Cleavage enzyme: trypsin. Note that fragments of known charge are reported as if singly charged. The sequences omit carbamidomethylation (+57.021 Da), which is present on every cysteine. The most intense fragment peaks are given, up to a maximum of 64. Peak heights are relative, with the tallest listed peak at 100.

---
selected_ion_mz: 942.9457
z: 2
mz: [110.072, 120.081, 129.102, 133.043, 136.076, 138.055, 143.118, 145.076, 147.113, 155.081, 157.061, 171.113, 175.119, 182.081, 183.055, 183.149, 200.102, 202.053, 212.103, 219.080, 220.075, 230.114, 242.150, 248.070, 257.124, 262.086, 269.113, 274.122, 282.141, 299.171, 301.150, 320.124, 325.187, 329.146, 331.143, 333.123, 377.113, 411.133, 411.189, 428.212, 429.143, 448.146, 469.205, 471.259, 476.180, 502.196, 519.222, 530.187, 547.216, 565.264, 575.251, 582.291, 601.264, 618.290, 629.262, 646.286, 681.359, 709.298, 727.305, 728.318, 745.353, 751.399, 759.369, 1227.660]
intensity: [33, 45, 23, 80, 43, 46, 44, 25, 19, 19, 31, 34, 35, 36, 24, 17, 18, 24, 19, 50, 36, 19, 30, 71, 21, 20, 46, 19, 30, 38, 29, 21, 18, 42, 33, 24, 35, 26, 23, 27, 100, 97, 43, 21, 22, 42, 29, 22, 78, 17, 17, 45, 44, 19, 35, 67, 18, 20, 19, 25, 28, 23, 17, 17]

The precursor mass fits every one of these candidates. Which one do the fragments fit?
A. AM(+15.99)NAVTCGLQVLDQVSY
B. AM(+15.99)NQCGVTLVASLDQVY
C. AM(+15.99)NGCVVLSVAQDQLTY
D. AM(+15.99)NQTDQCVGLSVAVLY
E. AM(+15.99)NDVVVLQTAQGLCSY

E, that is, AM(+15.99)NDVVVLQTAQGLCSY. b and y ions matched: 4 for A, 3 for B, 3 for C, 3 for D and 10 for E.

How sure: firm, 99%
Explained peaks: imm(C(cam)) 133.04; imm(Y) 136.08; b2-CH4SO 155.08; y1 182.08; b2 219.08; internal-AQG 257.12; y2 269.11; internal-QGL 299.17; internal-QTA 301.15; internal-NDV 329.15; internal-GLC 331.14; b3 333.12; internal-M(+15.99)ND 377.11; y3-H2O 411.13; internal-NDVV 428.21; y3 429.14; b4 448.15; internal-M(+15.99)NDV 476.18; a5 519.22; b5-NH3 530.19; b5 547.22; b6-CH4SO 582.29; a6 618.29; b6-NH3 629.26; b6 646.29; b7-CH4SO 681.36; y6-H2O 709.30; y6 727.31; b7-NH3 728.32; b7 745.35